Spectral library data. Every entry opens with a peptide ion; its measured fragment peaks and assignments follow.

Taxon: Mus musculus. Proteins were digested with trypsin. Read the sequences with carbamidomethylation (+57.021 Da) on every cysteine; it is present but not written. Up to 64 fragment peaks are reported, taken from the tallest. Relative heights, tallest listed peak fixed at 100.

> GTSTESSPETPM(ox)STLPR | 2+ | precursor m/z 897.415
123.2687/2;131.0816/4 [a2];153.0663/7;159.0760/9 [b2];161.0911/3 [internal-TS-28];171.0756/12 [internal-TS-18]
175.1192/4 [y1];189.0863/5 [internal-TS];192.5662/3;210.0876/8;212.7536/5;213.0867/3 [internal-TE-18]
227.1024/5 [internal-PE];228.0978/10 [b3-18];231.0965/6 [internal-TE];270.1075/6;272.1718/24 [y2];282.1093/4
297.1196/4;300.1182/12 [internal-STE-18];307.8469/3;311.1339/9;315.1283/5;318.1299/5 [internal-STE]
325.4927/3;328.1496/7 [internal-PET];329.1454/12 [b4-18];380.1514/4;385.2541/10 [y3];398.1658/5
422.1657/4;440.1793/14;444.1700/5;450.1586/5;458.1881/12 [b5-18];509.1981/6
527.2118/9;545.2230/5 [b6-18];572.7856/12 [y10(2+)];575.3382/4;578.2174/7;596.2331/11
597.2199/4;614.2386/16;632.2510/7 [b7-18];650.2643/4 [b7];654.3767/4;753.4250/26 [y7-64]
817.4223/44 [y7];854.4657/11 [y8-64];918.4674/15 [y8];1047.5094/5 [y9];1080.5662/80 [y10-64];1144.5645/100 [y10]
1167.6110/18;1231.5985/24 [y11];1254.6316/24 [y12-64];1282.6132/4;1318.6259/33 [y12];1320.6163/3
1383.6776/5 [y13-64];1447.6550/6 [y13];1448.6927/5
Confidence: 99%

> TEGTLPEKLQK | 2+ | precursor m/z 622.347
101.0712/10 [Q immonium];105.0663/9;120.0808/36;129.0664/7;129.1023/38 [y1-18];130.0862/17 [y1-17]
140.0707/8;147.1126/49 [y1];158.0921/11;159.0760/9;168.0660/7;171.0763/10
175.1188/14;185.0921/7;198.0866/14;203.1022/51 [a2];207.1132/10;216.0975/42
231.0965/35 [b2];233.1646/7;235.1074/18;242.1855/17;244.1658/12;254.1486/11
260.1966/93;261.1597/8;284.1593/9;288.1190/15 [b3];317.1609/38;318.1441/7
335.1713/45;341.2187/10;345.1552/100;355.1978/15 [internal-PEK];363.1661/65;371.1551/19 [b4-18]
387.2052/19;389.1667/15 [b4];394.2091/10;405.2140/9;407.2651/36;411.2352/27
413.2170/12;416.2243/8;430.2451/15;431.2268/17;448.2548/50;458.2402/31
468.2807/11 [internal-LPEK];476.2470/35;484.2369/8 [b5-18];487.2629/9;494.2990/37;507.3017/12 [y9(2+)]
516.3481/9 [y4];558.3049/14;587.3166/12;596.3421/10 [internal-PEKLQ];604.3495/24;645.3304/9
725.4144/7 [y6-17];742.4443/99 [y6];855.5284/16 [y7];1013.5967/44 [y9]
Confidence: 90%
Other candidates: TEGTLPEKQLK 5%

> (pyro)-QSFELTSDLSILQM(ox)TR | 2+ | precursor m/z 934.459
101.0714/9 [Q immonium];102.0551/17 [E immonium];110.0713/7;120.0809/80 [F immonium];129.1022/10;136.0756/12
169.0606/8;175.1187/26 [y1];183.1487/8;186.0872/16;215.1396/17 [internal-LT];276.1659/14 [y2]
277.1183/78 [internal-FE];300.1327/14;318.1437/8 [a3];326.1703/10;328.1292/20 [b3-18];346.1398/36 [b3]
359.2008/8 [y3-64];390.2012/12 [internal-FEL];414.2719/6;417.1966/11 [internal-LTSD];423.2012/23 [y3];447.1824/12
475.1815/100 [b4];487.2631/20 [y4-64];542.2623/9;551.2610/36 [y4];588.2643/41 [b5];600.3459/39 [y5-64]
664.3445/64 [y5];666.3359/8;667.3401/9;671.3027/26 [b6-18];689.3124/62 [b6];690.3243/7
713.4343/16 [y6-64];758.3391/9 [b7-18];777.4253/23 [y6];800.4642/39 [y7-64];864.4589/57 [y7];866.4491/8
867.4498/10;873.3596/10 [b8-18];913.5504/22 [y8-64];937.4902/11;938.4882/12;977.5433/27 [y8]
1028.5728/21 [y9-64];1051.5269/7;1092.5704/23 [y9];1115.6045/52 [y10-64];1147.6244/12;1148.6237/35
1149.6279/42;1179.6038/54 [y10];1216.6532/42 [y11-64];1262.6663/14;1263.6598/15;1280.6508/50 [y11]
1329.7301/6 [y12-64];1364.7111/9;1393.7355/11 [y12];1451.7521/11
Confidence: 99%